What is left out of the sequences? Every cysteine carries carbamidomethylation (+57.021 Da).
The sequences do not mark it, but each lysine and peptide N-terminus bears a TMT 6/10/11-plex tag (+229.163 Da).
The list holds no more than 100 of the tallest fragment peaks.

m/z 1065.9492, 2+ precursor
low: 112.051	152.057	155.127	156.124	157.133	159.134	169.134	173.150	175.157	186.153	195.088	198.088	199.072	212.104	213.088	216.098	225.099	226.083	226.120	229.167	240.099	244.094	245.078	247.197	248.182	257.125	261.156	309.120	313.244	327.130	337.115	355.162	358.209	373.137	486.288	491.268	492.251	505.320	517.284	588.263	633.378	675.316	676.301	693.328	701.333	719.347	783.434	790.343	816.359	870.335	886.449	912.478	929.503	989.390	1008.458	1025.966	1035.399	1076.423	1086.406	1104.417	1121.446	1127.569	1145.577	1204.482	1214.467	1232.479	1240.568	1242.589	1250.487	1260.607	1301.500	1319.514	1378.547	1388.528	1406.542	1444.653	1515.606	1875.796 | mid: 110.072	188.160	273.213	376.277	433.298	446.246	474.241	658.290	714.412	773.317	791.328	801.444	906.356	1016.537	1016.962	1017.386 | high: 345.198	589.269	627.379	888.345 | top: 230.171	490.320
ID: DEDS[+79.9663]DDESQSSHGGK
Certainty: more likely than not, 80%
Lower-ranked matches: DEDSDDES[+79.9663]QSSHGGK, less likely, 20%
Protein match: E3 UFM1-protein ligase 1 (Ufl1, Q8CCJ3)
Species: Mus musculus
Peak annotations (first sequence):
230.171,whole tag
490.320,y3
589.269,b3
345.198,b1
888.345,b6-H3PO4
627.379,y4
376.277,y1
773.317,b5-H3PO4
433.298,y2
801.444,y6
474.241,b2
446.246,a2
714.412,y5
110.072,imm. H
1016.537,y8
1017.386,b7-H3PO4
1016.962,prec-H3PO4^2
658.290,b4-H3PO4
1145.577,y9
1232.479,b9-H3PO4
1104.417,b8-H3PO4
1260.607,y10
216.098,internal-SQ
912.478,y7-NH3
929.503,y7
1127.569,y9-H2O
1319.514,b10-H3PO4
1444.653,y12-H3PO4
1406.542,b11-H3PO4
195.088,internal-HG
225.099,internal-SH
198.088,internal-SQ-H2O
1242.589,y10-H2O
245.078,internal-ED
783.434,y6-H2O

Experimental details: The sample material stems from Mus musculus. The study examines signaling changes underlying beta-cell dysfunction in obese diabetic db/db mice and their recovery toward a normal phenotype when moved from a hyperglycemic to a euglycemic environment. Pancreatic islets from db/db and wild-type mice were profiled by TMT-based quantitative phosphoproteomics and sialylated N-glycopeptide proteomics. The sample: strain: C57BL/6J; material: pancreatic islets.